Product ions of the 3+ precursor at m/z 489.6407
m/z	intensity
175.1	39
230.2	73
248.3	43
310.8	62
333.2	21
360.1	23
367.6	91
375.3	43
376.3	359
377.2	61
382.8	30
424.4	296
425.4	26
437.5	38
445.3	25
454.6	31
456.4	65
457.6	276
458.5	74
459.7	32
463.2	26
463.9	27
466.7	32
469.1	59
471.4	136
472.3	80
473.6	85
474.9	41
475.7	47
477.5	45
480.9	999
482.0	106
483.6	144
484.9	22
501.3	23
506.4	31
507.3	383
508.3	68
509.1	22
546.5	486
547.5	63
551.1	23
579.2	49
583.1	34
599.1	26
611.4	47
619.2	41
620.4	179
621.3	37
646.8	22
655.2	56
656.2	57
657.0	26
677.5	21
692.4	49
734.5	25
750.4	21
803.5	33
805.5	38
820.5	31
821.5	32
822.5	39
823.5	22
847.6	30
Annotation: y_1 +K[TMT6plex] 376.3; y_2 +M 507.3; y_3 +I 620.4; b_4 734.5; b_5 +L 847.6; b_6++ +I 480.9; b_7++ +M 546.5; y_4++ or b_4++ 367.6; prec-H2O+++ 483.6; y_1 M+1 377.2; y_2 M+1 508.3
First choice: [TMT6plex]-DLYLLIMK[TMT6plex]
Assignment confidence: very high, 99%
Other candidates: nothing close
Modified residues: a TMT 6/10/11-plex tag on the N-terminus and a TMT 6/10/11-plex tag on K8
Precursor mass error: +1.3 ppm
Matched intensity: 51%
Bond coverage: 4 of 7
From protein: Rap guanine nucleotide exchange factor-like 1 (RAPGEFL1, Q9UHV5)
Position in protein: 246-253
Protein's organism: Homo sapiens
Neutral mass: 1465.900 Da

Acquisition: The sample was taken from Homo sapiens. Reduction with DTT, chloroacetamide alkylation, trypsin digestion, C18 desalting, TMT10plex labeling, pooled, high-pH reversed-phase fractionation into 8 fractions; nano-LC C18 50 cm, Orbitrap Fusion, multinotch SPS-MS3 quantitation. The protease here was trypsin. Spectra were acquired by CID fragmentation; the instrument was Orbitrap Fusion. Low-resolution MS/MS; allow 0.5 m/z on fragment masses.